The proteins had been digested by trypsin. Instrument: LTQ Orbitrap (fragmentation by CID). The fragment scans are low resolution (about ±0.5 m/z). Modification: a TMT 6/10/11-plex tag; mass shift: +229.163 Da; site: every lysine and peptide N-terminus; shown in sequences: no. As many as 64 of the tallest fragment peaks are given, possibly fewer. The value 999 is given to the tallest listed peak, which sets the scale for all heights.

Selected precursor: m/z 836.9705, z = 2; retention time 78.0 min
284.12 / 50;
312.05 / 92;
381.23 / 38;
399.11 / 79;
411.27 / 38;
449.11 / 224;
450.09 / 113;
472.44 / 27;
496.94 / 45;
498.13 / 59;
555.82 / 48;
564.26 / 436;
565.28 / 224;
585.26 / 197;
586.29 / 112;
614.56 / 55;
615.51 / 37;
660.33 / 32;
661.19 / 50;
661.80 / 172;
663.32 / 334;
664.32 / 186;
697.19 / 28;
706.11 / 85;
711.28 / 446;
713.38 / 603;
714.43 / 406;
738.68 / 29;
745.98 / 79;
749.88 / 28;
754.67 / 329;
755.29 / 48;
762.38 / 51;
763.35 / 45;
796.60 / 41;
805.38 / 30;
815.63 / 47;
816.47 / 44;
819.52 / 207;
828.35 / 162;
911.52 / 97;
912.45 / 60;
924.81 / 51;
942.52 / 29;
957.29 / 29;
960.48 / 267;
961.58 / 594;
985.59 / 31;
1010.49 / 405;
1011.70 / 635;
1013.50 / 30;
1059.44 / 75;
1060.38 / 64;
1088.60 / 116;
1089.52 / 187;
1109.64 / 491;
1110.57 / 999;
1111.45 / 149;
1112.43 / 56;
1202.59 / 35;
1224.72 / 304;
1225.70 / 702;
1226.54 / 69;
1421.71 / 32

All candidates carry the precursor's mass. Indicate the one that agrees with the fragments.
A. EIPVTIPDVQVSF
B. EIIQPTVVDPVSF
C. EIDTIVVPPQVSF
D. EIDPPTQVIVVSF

EIIQPTVVDPVSF, option B.

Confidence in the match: 0.99
Peak identities: 449.11 is y4; 564.26 is y5; 663.32 is y6; 762.38 is y7; 960.48 is y9; 1088.60 is y10; 585.26 is b3; 713.38 is b4; 911.52 is b6; 1010.49 is b7; 1109.64 is b8; 1224.72 is b9; 942.52 is y9-H2O; 664.32 is y6 M+1; 912.45 is b6 M+1